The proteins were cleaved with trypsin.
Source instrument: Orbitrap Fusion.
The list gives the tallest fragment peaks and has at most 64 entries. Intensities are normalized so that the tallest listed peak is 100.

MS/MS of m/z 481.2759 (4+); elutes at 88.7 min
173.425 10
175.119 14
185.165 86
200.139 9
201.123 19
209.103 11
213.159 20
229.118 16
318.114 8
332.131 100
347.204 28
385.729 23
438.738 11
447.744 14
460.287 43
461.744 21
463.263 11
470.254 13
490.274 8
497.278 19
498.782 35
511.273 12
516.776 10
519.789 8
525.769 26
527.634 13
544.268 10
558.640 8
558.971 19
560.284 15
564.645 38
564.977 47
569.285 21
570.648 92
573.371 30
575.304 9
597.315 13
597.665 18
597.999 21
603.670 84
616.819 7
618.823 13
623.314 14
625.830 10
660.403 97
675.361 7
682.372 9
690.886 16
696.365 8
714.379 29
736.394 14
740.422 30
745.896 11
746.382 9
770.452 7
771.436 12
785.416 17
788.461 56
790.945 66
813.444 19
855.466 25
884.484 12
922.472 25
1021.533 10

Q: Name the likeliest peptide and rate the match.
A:
  IVETVLRDAHQSLLATR: 99%

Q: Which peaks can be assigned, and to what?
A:
175.119  y1
347.204  y3
460.287  y4
573.371  y5
660.403  y6
788.461  y7
463.263  y8++
498.782  y9++
690.886  y12++
740.422  y13++
790.945  y14++
527.634  y14+++
855.466  y15++
570.648  y15+++
603.670  y16+++
213.159  b2
675.361  b12++
770.452  y7-H2O
771.436  y7-NH3
385.729  y7-H2O++
625.830  y11-NH3++
682.372  y12-NH3++
185.165  a2
201.123  internal TV
209.103  internal AH
229.118  internal VE

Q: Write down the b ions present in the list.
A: b2 and b12.

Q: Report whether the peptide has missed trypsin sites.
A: 1: after R7.

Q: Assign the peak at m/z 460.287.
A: m/z 460.287 is identified as y4, representing the last 4 residues (LATR), charge 1+.